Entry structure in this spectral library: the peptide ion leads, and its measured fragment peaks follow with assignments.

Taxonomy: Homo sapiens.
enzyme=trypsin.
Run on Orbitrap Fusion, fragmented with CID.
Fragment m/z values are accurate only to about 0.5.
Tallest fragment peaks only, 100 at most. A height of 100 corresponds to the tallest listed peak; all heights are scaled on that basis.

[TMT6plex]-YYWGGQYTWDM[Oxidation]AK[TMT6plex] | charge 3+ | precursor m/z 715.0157
mass:297.7, int:6; mass:355.2, int:14, annotation:y4(2+); mass:376.2, int:68, annotation:y1; mass:377.2, int:9, annotation:y1+i; mass:439.1, int:5; mass:439.8, int:8; mass:447.2, int:40, annotation:y2; mass:448.2, int:31;
mass:449.1, int:5; mass:490.2, int:6; mass:498.8, int:21, annotation:y6(2+); mass:551.4, int:5; mass:556.2, int:7, annotation:b2; mass:560.3, int:6; mass:566.2, int:6; mass:574.4, int:28, annotation:b7(2+);
mass:580.4, int:22, annotation:y7(2+); mass:593.4, int:6; mass:594.4, int:27, annotation:y3; mass:595.4, int:5, annotation:y3+i; mass:602.2, int:9; mass:606.6, int:4; mass:610.8, int:4; mass:615.9, int:27, annotation:b8-H2O(2+);
mass:621.1, int:5; mass:624.8, int:41, annotation:b8(2+); mass:625.4, int:18; mass:645.2, int:8; mass:666.7, int:4; mass:672.7, int:6, annotation:y9(2+); mass:681.6, int:4; mass:683.0, int:12;
mass:685.6, int:7; mass:686.6, int:8; mass:687.6, int:4; mass:688.3, int:6; mass:690.2, int:5; mass:691.3, int:9, annotation:y4-H2O; mass:693.1, int:7; mass:693.8, int:52;
mass:694.9, int:15; mass:696.0, int:7; mass:698.3, int:6; mass:699.2, int:5; mass:700.9, int:7; mass:702.2, int:4; mass:703.2, int:36; mass:704.2, int:8;
mass:706.1, int:8; mass:709.2, int:100; mass:710.2, int:8; mass:736.4, int:6; mass:742.3, int:10, annotation:b3; mass:743.2, int:5, annotation:b3+i; mass:764.1, int:6; mass:766.6, int:11, annotation:b10-H2O(2+);
mass:775.6, int:9, annotation:b10(2+); mass:776.7, int:4; mass:785.1, int:16; mass:790.9, int:5; mass:791.8, int:5; mass:796.0, int:5; mass:799.5, int:10; mass:810.7, int:5;
mass:817.6, int:4; mass:835.6, int:5; mass:836.8, int:4; mass:840.0, int:14, annotation:b11-H2O(2+); mass:841.1, int:4; mass:849.0, int:39, annotation:b11(2+); mass:850.1, int:11; mass:851.9, int:5;
mass:856.5, int:6, annotation:b5; mass:870.0, int:7; mass:875.6, int:8; mass:876.6, int:5; mass:877.4, int:9, annotation:y5-H2O; mass:878.4, int:8; mass:884.6, int:52, annotation:b12(2+); mass:895.4, int:24, annotation:y5;
mass:896.4, int:11, annotation:y5+i; mass:901.2, int:4; mass:956.4, int:6; mass:984.4, int:30, annotation:b6; mass:985.5, int:14, annotation:b6+i; mass:994.6, int:5; mass:996.4, int:16, annotation:y6; mass:997.4, int:4, annotation:y6+i;
mass:1051.3, int:5; mass:1067.7, int:5; mass:1085.9, int:4; mass:1147.5, int:31, annotation:b7; mass:1148.4, int:11, annotation:b7+i; mass:1230.6, int:18; mass:1231.5, int:7; mass:1248.5, int:26, annotation:b8;
mass:1249.6, int:14, annotation:b8+i; mass:1253.4, int:4; mass:1434.6, int:9, annotation:b9; mass:1435.6, int:4, annotation:b9+i
Est. probability: 99%

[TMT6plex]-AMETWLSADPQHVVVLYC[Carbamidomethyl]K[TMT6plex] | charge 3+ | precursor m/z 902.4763
mass:363.0, int:3; mass:376.2, int:7, annotation:y1; mass:393.1, int:4; mass:462.2, int:5; mass:536.3, int:20, annotation:y2; mass:537.2, int:3, annotation:y2+i; mass:561.3, int:11, annotation:b3; mass:562.3, int:4, annotation:b3+i;
mass:624.1, int:15, annotation:y8(2+); mass:660.3, int:7; mass:662.4, int:4, annotation:b4; mass:693.0, int:5; mass:699.3, int:46, annotation:y3; mass:700.4, int:11, annotation:y3+i; mass:719.0, int:7; mass:727.5, int:3;
mass:736.7, int:78, annotation:y10(2+); mass:773.4, int:8; mass:777.1, int:9; mass:785.0, int:15, annotation:y11-H2O(2+); mass:787.1, int:3; mass:794.0, int:3, annotation:y11(2+); mass:799.0, int:55, annotation:b12(2+); mass:799.9, int:13;
mass:812.4, int:36, annotation:y4; mass:813.4, int:13, annotation:y4+i; mass:825.3, int:3; mass:826.2, int:3; mass:834.5, int:6; mass:848.6, int:97, annotation:b13(2+); mass:849.5, int:20; mass:856.2, int:3;
mass:872.8, int:4; mass:873.5, int:3; mass:874.4, int:3; mass:878.4, int:3; mass:883.5, int:9; mass:884.2, int:6; mass:893.7, int:3; mass:910.1, int:3;
mass:911.5, int:34, annotation:y5; mass:912.5, int:13, annotation:y5+i; mass:914.0, int:10; mass:927.0, int:4; mass:938.2, int:5; mass:940.2, int:10; mass:944.2, int:7; mass:947.4, int:20, annotation:b15(2+);
mass:948.1, int:42; mass:948.9, int:3; mass:952.9, int:5; mass:958.3, int:4; mass:961.4, int:11, annotation:b6; mass:962.4, int:7, annotation:b6+i; mass:964.3, int:3; mass:974.1, int:3;
mass:990.2, int:9; mass:998.5, int:3; mass:1000.6, int:4; mass:1004.2, int:33, annotation:b16(2+); mass:1005.0, int:13; mass:1006.0, int:3; mass:1009.5, int:3; mass:1010.5, int:54, annotation:y6;
mass:1011.5, int:25, annotation:y6+i; mass:1012.5, int:10; mass:1014.4, int:4; mass:1023.4, int:4; mass:1026.1, int:11; mass:1048.4, int:3, annotation:b7; mass:1058.9, int:7; mass:1065.6, int:3;
mass:1073.1, int:4, annotation:y16(2+); mass:1085.4, int:6; mass:1086.2, int:6; mass:1092.6, int:3, annotation:y7-NH3; mass:1102.3, int:5; mass:1106.2, int:6; mass:1109.5, int:17, annotation:y7; mass:1110.7, int:11, annotation:y7+i;
mass:1142.7, int:4; mass:1151.8, int:4; mass:1162.9, int:5; mass:1165.8, int:5; mass:1203.1, int:7, annotation:y18(2+); mass:1204.0, int:4; mass:1208.1, int:5; mass:1229.3, int:6;
mass:1234.6, int:100, annotation:b9; mass:1235.5, int:66, annotation:b9+i; mass:1236.4, int:16; mass:1246.6, int:9, annotation:y8; mass:1247.6, int:3, annotation:y8+i; mass:1265.6, int:6; mass:1275.0, int:9; mass:1276.0, int:6;
mass:1316.5, int:9; mass:1459.6, int:15, annotation:b11; mass:1460.6, int:8, annotation:b11+i; mass:1461.7, int:3
Est. probability: 99%

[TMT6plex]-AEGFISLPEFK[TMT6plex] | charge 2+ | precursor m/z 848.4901
mass:301.2, int:16, annotation:b1; mass:376.4, int:37, annotation:y1; mass:456.7, int:18; mass:488.0, int:14; mass:523.3, int:46, annotation:y2; mass:560.2, int:31; mass:634.3, int:64, annotation:b4; mass:654.4, int:15;
mass:670.3, int:66; mass:671.4, int:30; mass:683.1, int:19; mass:684.6, int:13; mass:716.1, int:12; mass:729.0, int:22; mass:735.3, int:29; mass:740.9, int:16;
mass:741.6, int:14; mass:742.3, int:21; mass:747.4, int:29, annotation:b5; mass:749.4, int:100, annotation:y4; mass:771.4, int:45; mass:772.5, int:19; mass:777.3, int:32; mass:781.0, int:24;
mass:785.2, int:18; mass:793.1, int:23; mass:808.7, int:36; mass:816.3, int:24; mass:818.2, int:13; mass:819.6, int:26; mass:821.0, int:26; mass:822.0, int:37;
mass:826.1, int:20; mass:827.4, int:61; mass:830.6, int:23; mass:832.3, int:87; mass:833.1, int:38; mass:834.5, int:32, annotation:b6; mass:835.7, int:17; mass:836.9, int:56;
mass:838.1, int:18; mass:839.6, int:65, annotation:parent-H2O(2+); mass:862.5, int:28, annotation:y5; mass:865.8, int:13; mass:879.3, int:27; mass:886.2, int:39; mass:887.0, int:77; mass:890.8, int:13;
mass:896.6, int:19; mass:903.2, int:16; mass:905.3, int:15; mass:917.9, int:14; mass:922.1, int:22; mass:923.3, int:22; mass:924.0, int:18; mass:926.6, int:13;
mass:928.6, int:12; mass:929.5, int:35, annotation:b7-H2O; mass:932.7, int:13; mass:936.6, int:47; mass:937.6, int:65; mass:940.7, int:14; mass:941.4, int:14; mass:943.4, int:19;
mass:947.5, int:65, annotation:b7; mass:949.5, int:59, annotation:y6; mass:954.5, int:23; mass:955.4, int:24; mass:968.6, int:13; mass:975.0, int:16; mass:984.1, int:61; mass:992.6, int:13;
mass:1010.2, int:12; mass:1011.6, int:14; mass:1027.4, int:34; mass:1039.8, int:36; mass:1061.7, int:17; mass:1062.6, int:25, annotation:y7; mass:1071.1, int:23; mass:1072.6, int:16;
mass:1078.8, int:20; mass:1083.3, int:14; mass:1084.2, int:15; mass:1092.6, int:16; mass:1101.4, int:13; mass:1112.2, int:15; mass:1116.6, int:18; mass:1146.5, int:50;
mass:1148.6, int:14; mass:1161.8, int:15; mass:1173.6, int:18, annotation:b9; mass:1180.5, int:15; mass:1194.4, int:15; mass:1195.2, int:24; mass:1209.7, int:14, annotation:y8; mass:1238.4, int:18;
mass:1240.6, int:14; mass:1266.8, int:25, annotation:y9; mass:1295.6, int:12; mass:1541.8, int:22
Est. probability: 99%